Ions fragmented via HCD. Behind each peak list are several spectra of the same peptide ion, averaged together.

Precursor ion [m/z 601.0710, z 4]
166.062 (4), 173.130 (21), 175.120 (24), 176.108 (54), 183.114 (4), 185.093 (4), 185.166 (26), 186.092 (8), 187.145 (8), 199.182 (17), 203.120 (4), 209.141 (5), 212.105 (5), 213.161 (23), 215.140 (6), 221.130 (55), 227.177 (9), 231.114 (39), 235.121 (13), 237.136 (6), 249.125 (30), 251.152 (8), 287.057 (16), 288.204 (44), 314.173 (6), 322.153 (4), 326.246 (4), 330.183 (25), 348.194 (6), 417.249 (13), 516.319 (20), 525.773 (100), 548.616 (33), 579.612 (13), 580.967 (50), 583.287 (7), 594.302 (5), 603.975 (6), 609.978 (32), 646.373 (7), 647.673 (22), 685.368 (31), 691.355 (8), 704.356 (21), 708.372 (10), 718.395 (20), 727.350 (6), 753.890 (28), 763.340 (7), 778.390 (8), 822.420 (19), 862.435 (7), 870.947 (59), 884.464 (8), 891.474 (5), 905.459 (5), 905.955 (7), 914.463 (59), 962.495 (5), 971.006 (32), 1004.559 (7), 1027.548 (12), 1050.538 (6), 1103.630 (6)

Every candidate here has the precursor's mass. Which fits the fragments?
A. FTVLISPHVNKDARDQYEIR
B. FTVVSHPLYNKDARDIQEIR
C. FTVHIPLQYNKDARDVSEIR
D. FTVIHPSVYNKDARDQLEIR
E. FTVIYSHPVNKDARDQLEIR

A, i.e. FTVLISPHVNKDARDQYEIR.

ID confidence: 99%
Explained peaks:
y1+	175.120
int SP	185.093
int VL-CO	185.166
int LI-CO	199.182
int HV-CO	209.141
int VL	213.161
a2+	221.130
int LI	227.177
b2-H2O+	231.114
int PH	235.121
int HV	237.136
b2+	249.125
y2+	288.204
int SPH	322.153
int VLI	326.246
b3-H2O+	330.183
b3+	348.194
y3+	417.249
y8++	525.773
y13+++	548.616
y14+++	580.967
y9++	583.287
y15+++	609.978
y16+++	647.673
y17+++	685.368
int PHVNKD	691.355
y11++	704.356
y5+	708.372
y18+++	718.395
y12++	753.890
y13++	822.420
y14-NH3++	862.435
y14++	870.947
y15-H2O++	905.459
y15-NH3++	905.955
y15++	914.463
y16++	971.006
y17++	1027.548
y8+	1050.538